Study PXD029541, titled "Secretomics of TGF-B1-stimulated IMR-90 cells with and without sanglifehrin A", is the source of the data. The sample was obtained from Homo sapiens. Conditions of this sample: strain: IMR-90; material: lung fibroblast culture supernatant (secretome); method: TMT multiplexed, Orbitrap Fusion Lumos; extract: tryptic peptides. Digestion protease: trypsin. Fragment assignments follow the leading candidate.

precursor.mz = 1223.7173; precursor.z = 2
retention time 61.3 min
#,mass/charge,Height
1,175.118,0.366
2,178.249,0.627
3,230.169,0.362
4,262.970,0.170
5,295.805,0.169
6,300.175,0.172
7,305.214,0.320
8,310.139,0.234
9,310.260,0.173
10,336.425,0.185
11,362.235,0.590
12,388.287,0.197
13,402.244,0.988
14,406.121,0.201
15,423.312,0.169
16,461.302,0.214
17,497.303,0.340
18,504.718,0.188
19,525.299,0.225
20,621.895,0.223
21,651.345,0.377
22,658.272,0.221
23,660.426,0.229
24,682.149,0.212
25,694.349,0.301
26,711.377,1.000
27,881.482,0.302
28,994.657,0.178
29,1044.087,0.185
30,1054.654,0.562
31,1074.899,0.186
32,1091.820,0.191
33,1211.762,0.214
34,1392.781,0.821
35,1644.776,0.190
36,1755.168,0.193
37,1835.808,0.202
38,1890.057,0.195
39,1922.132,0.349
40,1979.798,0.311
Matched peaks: y1 +R = 175.118 | y3 +VQ = 402.244 | y6 +PPD = 711.377 | y8 +GL = 881.482 | y13 = 1392.781 | y15 +PK[+304.2071] = 1922.132 | b1 +[+304.2071]-G = 362.235 | b2 +Y = 525.299 | b4 +PK[+304.2071] = 1054.654 | y6-NH3 = 694.349 | a2 = 497.303 | internal PPD = 310.139 | intact tag = 305.214
Sequence: [+304.2071]-GYPK[+304.2071]PLTSLGLPPDVQR
Certainty: 0.90
Monoisotopic mass: 2445.4241 Da; Error: -1.6 ppm; Bonds covered: 7 of 16; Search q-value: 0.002; Source protein: 72 kDa type IV collagenase (MMP2, P08253); Residues: 551-567; Precursor neutral mass: 2445.420 Da; Residues the ladder does not order: P3-K4, P5-L9, G10-L11, P12-D14, V15-Q16